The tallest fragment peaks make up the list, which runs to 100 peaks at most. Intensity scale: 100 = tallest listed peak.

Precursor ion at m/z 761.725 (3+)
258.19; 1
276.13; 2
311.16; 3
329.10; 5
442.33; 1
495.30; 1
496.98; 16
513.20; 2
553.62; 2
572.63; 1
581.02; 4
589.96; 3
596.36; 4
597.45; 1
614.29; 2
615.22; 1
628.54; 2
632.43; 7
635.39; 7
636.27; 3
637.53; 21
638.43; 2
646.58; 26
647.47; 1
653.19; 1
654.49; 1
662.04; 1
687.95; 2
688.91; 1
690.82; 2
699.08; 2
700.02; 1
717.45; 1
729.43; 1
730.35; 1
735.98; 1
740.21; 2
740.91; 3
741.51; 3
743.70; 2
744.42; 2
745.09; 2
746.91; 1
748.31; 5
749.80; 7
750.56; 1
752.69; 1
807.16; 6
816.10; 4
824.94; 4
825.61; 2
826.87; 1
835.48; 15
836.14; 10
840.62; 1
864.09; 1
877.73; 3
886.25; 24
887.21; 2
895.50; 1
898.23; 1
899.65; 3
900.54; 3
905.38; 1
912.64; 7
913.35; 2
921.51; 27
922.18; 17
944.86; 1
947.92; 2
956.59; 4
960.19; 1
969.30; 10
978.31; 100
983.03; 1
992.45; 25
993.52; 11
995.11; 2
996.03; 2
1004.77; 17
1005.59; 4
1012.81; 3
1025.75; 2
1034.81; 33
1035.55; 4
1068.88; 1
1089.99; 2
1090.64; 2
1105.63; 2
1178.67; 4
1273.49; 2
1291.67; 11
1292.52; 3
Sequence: NTIIATGSEPTALPFLPFDEK with a sodium ion in place of a proton (+21.982 Da) (unlocalised) [0.90]
Precursor neutral mass: 2282.153 Da
Fragment matches: 978.31 = y18²⁺, 1034.81 = y19²⁺, 921.51 = y17²⁺, 646.58 = b13²⁺, 992.45 = y8, 886.25 = y16²⁺, 637.53 = b13-H2O²⁺, 1004.77 = b19²⁺, 496.98 = y8²⁺, 835.48 = y15²⁺, 1291.67 = b13, 993.52 = y8 iso1, 969.30 = y18-H2O²⁺ or y18-NH3²⁺, 635.39 = y5, 329.10 = b3, 748.31 = y6, 596.36 = b6-H2O, 824.94 = b16²⁺, 1178.67 = b12, 1292.52 = b13 iso1, 311.16 = b3-H2O, 636.27 = y5 iso1, 589.96 = b12²⁺, 597.45 = b6-H2O iso1

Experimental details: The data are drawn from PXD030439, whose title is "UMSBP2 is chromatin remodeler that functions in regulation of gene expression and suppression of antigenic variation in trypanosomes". Source organism: Trypanosoma brucei. Recorded for this sample: material: cell lysate; treatment: affinity pull-down with TbUMSBP2 bait; extract: high-salt eluate, SDS-PAGE gel band, tryptic digest. Proteins were digested with trypsin. Fragmentation: CID; instrument: LTQ Orbitrap. Expect fragment mass errors of up to 0.5 m/z.